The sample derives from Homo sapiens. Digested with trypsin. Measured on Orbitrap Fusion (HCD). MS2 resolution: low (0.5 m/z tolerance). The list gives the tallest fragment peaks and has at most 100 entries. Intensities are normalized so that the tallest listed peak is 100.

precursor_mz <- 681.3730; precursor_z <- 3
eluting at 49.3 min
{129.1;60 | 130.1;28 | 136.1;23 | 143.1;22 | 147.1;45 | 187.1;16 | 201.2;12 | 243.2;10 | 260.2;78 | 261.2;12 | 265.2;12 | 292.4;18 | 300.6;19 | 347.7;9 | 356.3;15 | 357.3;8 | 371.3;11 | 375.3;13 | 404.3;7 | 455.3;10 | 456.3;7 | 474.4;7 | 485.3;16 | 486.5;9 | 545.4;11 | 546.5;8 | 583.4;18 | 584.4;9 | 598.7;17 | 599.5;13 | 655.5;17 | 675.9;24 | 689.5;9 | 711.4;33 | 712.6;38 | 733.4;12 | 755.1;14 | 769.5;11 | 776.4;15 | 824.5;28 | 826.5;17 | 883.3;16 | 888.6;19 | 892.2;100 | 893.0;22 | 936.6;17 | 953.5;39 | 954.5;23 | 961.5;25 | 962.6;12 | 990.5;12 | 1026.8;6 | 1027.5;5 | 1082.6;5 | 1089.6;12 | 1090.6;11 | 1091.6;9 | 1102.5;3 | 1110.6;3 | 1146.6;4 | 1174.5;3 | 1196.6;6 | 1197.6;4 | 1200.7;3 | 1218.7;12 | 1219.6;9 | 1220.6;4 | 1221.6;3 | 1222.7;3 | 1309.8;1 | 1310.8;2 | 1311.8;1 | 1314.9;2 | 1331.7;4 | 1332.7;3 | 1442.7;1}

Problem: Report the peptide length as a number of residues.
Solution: Number of residues: 17.

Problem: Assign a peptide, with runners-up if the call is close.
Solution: {"IRANQQLEKDLNLMDIK": "very strong"}

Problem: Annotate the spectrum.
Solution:
y1-H2O	129.1
y1	147.1
y2-NH3	243.2
y2	260.2
b5++	292.4
b6++	356.3
y3	375.3
b4	455.3
y9++	545.4
b5	583.4
b5 iso1	584.4
b10++	598.7
b11++	655.5
b6	711.4
b12++	712.6
y6	733.4
b7	824.5
b15++	892.2
b8	953.5
b8 iso1	954.5
y8	961.5
y8 iso1	962.6
y9	1089.6
b10	1196.6
b10 iso1	1197.6
y10-H2O	1200.7
y10	1218.7
y10 iso1	1219.6
b11	1309.8
y11	1331.7
y11 iso1	1332.7

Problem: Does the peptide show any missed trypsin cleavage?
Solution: missed=2; after R2 and K9.

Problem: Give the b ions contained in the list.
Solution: b4, b5, b6, b7, b8, b10, b11, b12 and b15.

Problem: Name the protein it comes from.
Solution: Ras GTPase-activating-like protein IQGAP2 (IQGAP2, Q13576), residues 815 to 831.

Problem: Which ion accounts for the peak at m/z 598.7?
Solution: m/z 598.7: b10++, the first 10 residues (IRANQQLEKD), charge 2+.